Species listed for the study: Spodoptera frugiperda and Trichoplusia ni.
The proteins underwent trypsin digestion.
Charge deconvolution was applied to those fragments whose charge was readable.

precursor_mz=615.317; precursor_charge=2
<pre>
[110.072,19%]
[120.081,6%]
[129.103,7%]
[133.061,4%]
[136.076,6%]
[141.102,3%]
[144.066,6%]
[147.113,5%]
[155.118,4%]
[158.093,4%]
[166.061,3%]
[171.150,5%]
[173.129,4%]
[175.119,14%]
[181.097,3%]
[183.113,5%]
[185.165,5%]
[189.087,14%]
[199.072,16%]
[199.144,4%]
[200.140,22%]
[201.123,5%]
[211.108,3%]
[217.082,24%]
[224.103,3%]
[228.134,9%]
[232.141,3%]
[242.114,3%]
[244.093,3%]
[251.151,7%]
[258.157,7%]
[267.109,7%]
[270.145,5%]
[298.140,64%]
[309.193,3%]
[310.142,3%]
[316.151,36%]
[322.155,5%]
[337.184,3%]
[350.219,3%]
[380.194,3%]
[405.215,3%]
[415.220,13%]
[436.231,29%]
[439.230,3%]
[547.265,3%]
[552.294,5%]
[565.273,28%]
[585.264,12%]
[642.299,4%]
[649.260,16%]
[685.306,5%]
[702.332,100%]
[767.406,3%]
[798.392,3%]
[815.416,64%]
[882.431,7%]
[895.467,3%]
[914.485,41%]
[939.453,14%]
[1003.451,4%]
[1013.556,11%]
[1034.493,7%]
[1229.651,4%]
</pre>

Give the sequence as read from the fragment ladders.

Precursor neutral mass is 1228.619 Da (m/z 615.317, charge state 2+).

Here is the y series, read from the C-terminus and starting from water plus a proton (19.018):
y1 175.119: +156.101 = R
y2 232.141: +57.022 = G
y4 436.231: +204.090 = possibly F + G (order not shown)
y5 565.273: +129.042 = E
y6 702.332: +137.059 = H
y7 815.416: +113.084 = L/I
y8 914.485: +99.069 = V
y9 1013.556: +99.071 = V
Spacing between the final y ion and MH+: 216.07 = possibly D + T, or E + S (order not shown)

b ions, from the N-terminus, starting at a proton (1.007):
b2 217.082: +216.075 = possibly D + T, or E + S (order not shown)
b3 316.151: +99.069 = V
b4 415.220: +99.069 = V

Result: {216.075}VVLHE{204.090}GR, incomplete where a mass is shown. L = Leu or Ile.

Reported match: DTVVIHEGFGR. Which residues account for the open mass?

216.075 Da is DT, whose residues add up to 216.075.
204.090 Da is GF, whose residues add up to 204.090.
Whole peptide: calculated 1228.620 Da, measured 1228.619.

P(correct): 0.99
Fragment matches: 175.119 [y1] | 232.141 [y2] | 436.231 [y4] | 565.273 [y5] | 702.332 [y6] | 815.416 [y7] | 914.485 [y8] | 1013.556 [y9] | 217.082 [b2] | 316.151 [b3] | 415.220 [b4] | 158.093 [y1-NH3] | 547.265 [y5-H2O] | 685.306 [y6-NH3] | 798.392 [y7-NH3] | 199.072 [b2-H2O] | 298.140 [b3-H2O] | 189.087 [a2] | 171.150 [int VV-CO] | 173.129 [int TV-CO] | 183.113 [int TV-H2O] | 199.144 [int VV] | 201.123 [int TV] | 251.151 [int IH] | 267.109 [int HE] | 350.219 [int VIH] | 380.194 [int IHE] | 110.072 [imm. H] | 120.081 [imm. F]